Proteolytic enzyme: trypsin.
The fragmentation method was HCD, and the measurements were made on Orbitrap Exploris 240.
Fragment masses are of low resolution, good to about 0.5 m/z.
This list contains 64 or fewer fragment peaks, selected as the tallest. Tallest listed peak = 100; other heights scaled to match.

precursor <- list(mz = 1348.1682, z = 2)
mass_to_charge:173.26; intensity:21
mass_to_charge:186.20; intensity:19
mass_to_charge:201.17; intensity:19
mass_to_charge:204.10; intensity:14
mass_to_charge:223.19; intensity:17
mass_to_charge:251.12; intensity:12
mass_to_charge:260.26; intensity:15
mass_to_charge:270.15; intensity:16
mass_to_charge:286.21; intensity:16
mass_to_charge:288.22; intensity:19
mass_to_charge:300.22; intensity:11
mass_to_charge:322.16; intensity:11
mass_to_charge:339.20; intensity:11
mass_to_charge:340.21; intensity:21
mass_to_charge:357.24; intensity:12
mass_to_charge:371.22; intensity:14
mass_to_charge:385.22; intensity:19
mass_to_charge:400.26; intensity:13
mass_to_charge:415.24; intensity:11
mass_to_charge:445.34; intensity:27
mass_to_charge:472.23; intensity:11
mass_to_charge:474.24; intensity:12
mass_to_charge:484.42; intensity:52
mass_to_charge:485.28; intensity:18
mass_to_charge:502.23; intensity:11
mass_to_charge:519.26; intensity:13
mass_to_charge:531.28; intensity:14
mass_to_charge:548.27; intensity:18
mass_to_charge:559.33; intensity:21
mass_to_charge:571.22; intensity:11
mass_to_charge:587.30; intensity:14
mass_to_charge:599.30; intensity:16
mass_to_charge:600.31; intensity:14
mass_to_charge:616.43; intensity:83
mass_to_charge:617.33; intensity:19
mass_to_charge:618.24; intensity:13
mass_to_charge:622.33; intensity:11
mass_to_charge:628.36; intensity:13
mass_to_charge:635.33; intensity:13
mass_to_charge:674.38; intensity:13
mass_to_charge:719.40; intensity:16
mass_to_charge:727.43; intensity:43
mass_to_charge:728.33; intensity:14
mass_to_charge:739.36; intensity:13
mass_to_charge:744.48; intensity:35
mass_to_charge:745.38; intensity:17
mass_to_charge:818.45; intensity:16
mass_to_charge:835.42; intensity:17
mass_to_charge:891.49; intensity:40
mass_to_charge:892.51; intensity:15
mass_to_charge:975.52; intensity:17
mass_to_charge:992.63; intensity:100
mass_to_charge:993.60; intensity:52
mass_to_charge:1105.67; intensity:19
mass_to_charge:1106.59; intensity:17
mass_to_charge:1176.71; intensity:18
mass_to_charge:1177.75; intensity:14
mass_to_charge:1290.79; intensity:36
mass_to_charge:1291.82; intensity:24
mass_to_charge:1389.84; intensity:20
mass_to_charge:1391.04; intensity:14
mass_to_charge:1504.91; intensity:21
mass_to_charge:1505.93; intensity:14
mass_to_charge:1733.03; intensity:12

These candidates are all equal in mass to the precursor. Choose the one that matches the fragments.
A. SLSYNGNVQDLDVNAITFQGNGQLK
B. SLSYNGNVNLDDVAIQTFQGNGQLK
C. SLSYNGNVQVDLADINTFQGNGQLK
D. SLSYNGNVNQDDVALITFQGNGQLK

Answer: A

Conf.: 99%
Assigned peaks: a2 173.26; b2 201.17; y2 or a3 260.26; b3-H2O 270.15; b3 288.22; y3-NH3 371.22; y4 445.34; b5-NH3 548.27; y5 559.33; y6-NH3 599.30; y6 616.43; y6 isotope 617.33; b6 622.33; b7-NH3 719.40; y7-NH3 727.43; y7-NH3 isotope 728.33; y7 744.48; y7 isotope 745.38; b8-NH3 818.45; b8 835.42; y8 891.49; y8 isotope 892.51; y9-NH3 975.52; y9 992.63; y9 isotope 993.60; y10 1105.67; y10 isotope 1106.59; y11 1176.71; y11 isotope 1177.75; y12 1290.79; y12 isotope 1291.82; y13 1389.84; y13 isotope 1391.04; y14 1504.91; y14 isotope 1505.93; y16 1733.03